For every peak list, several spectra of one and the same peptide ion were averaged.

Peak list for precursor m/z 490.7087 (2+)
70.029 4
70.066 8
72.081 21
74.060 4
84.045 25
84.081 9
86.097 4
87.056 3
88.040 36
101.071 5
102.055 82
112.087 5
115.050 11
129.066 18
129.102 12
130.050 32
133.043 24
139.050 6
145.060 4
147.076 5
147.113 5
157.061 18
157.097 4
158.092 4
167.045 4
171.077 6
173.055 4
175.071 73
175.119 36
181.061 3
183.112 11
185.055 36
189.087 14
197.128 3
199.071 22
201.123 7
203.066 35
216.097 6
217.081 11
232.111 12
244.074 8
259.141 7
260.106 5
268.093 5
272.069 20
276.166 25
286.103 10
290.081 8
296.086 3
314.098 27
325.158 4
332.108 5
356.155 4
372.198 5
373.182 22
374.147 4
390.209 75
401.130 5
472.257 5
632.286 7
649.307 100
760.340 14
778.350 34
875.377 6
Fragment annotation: y1 +R at 175.12 | y2 +T at 276.17 | y3 +N at 390.21 | y5 +C[Carbamidomethyl]V at 649.31 | y5^2 at 325.16 | y6 +E at 778.35 | b2 +DS at 203.07 | b3 +E at 332.11 | y1-NH3 at 158.09 | y2-NH3 at 259.14 | y3-H2O at 372.20 | y3-NH3 at 373.18 | y5-NH3 at 632.29 | y6-H2O at 760.34 | b2-H2O at 185.06 | b3-H2O at 314.10 | a1 at 88.04 | a2 at 175.07 | internal SE-CO at 189.09 | internal SE-H2O at 199.07 | internal NT at 216.10 | internal SE at 217.08 | internal C[Carbamidomethyl]V-CO at 232.11 | internal C[Carbamidomethyl]V at 260.11 | internal EC[Carbamidomethyl]-H2O at 272.07 | internal EC[Carbamidomethyl] at 290.08 | internal C[Carbamidomethyl]VN at 374.15 | Imm-V at 72.08 | Imm-T at 74.06 | Imm-E-H2O at 84.05 | Imm-N at 87.06 | Imm-E at 102.06 | Imm-R-NH3 at 112.09 | Imm-C(cam) at 133.04
Peptide candidates:
1. DSEC[Carbamidomethyl]VNTR [99%]
Mods: carbamidomethylation on C4
Elemental formula: C36H61N13O17S
Monoisotopic mass: 979.4029 Da
Protein's organism: Mus musculus
Order taken from the database: D1-S2, C4-V5

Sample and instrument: Organism: Mus musculus. Fragmentation type: HCD.